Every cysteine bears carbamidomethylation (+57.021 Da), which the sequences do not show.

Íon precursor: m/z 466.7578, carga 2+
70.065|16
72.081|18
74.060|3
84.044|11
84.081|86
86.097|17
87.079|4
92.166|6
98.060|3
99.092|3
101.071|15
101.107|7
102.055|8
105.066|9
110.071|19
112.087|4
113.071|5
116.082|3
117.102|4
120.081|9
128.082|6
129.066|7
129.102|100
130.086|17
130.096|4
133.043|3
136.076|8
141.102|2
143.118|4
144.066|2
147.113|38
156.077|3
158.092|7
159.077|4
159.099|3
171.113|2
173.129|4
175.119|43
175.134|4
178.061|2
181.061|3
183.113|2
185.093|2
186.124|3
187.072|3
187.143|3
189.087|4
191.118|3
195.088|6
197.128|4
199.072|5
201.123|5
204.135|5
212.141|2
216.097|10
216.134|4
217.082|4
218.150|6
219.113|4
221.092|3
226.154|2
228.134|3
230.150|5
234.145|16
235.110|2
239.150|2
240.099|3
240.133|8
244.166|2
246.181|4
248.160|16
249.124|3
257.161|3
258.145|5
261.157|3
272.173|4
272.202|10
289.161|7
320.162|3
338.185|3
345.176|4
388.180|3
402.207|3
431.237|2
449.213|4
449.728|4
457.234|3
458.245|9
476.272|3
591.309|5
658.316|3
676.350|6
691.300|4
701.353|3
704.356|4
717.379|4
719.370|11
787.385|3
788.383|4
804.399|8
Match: KQAEIESK
Reliability: confident
Modified residues: none | Chemical formula: C39H69N11O15 | Monoisotopic mass: 931.4975 Da | Error: +3.8 ppm | Cleavages seen: 5 of 7 | From protein: Paralemmin-1 (Palm, Q9Z0P4) | Species: Mus musculus | Measured neutral mass: 931.501 Da | Order not fixed by the main ion series: A3-E4, I5-E6
Peak annotations: imm(E-18) at 84.044, imm(K-17) at 84.081, imm(L/I) at 86.097, imm(Q) at 101.071, a1 at 101.107, imm(E) at 102.055, y1-18 at 129.102, y1-17 at 130.086, y1 at 147.113, y2-18 at 216.134, y2 at 234.145, b2-18 at 239.150, b2-17 at 240.133, b2 at 257.161, y3-18 at 345.176, b4 at 457.234, precursor-17(2+) at 458.245, y4 at 476.272, y6 at 676.350, y7-17 at 787.385, y7 at 804.399

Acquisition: The sample was sourced from Mus musculus. Experimental condition: material: brain tryptic digest; dose: 500 ng peptide injected. Peptides were generated by digestion with trypsin. Run on Q Exactive, fragmented with HCD.